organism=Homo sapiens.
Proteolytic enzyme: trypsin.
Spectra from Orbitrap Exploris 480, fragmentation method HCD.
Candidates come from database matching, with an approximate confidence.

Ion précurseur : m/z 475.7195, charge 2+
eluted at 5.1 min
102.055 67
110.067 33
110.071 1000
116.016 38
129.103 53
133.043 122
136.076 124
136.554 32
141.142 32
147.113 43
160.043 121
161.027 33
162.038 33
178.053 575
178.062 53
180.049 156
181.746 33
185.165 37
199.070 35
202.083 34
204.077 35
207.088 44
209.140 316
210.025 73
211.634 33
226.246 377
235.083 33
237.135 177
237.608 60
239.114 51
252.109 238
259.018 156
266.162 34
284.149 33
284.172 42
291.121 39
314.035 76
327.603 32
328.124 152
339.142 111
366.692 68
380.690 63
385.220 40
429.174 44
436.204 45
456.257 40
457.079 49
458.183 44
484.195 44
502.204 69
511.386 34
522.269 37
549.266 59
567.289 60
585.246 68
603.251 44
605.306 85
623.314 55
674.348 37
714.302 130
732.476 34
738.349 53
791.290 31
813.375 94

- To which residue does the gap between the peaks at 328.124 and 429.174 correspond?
  The spacing comes out at 101.050. That corresponds to threonine (T), residue mass 101.048.

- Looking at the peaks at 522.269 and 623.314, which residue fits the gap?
  The gap amounts to 101.045; the matching residue is threonine (T) at residue mass 101.048.

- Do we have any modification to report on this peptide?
  No, none to report.

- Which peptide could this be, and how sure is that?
  HVVDATHGD
Confidence: highly likely

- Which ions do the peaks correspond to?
  328.124: y3 +HGD, 429.174: y4 +T, 714.302: y7 +VDA, 813.375: y8 +V, 237.135: b2 +HV, 522.269: b5 +VDA, 623.314: b6 +T, 380.690: b7(2+) +H, 605.306: b6-H2O, 209.140: a2, 110.071: Imm-H

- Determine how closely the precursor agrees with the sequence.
  By calculation the m/z is 475.7200, which means an error of -1.0 ppm.

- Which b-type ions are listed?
  b2, b5, b6 and b7.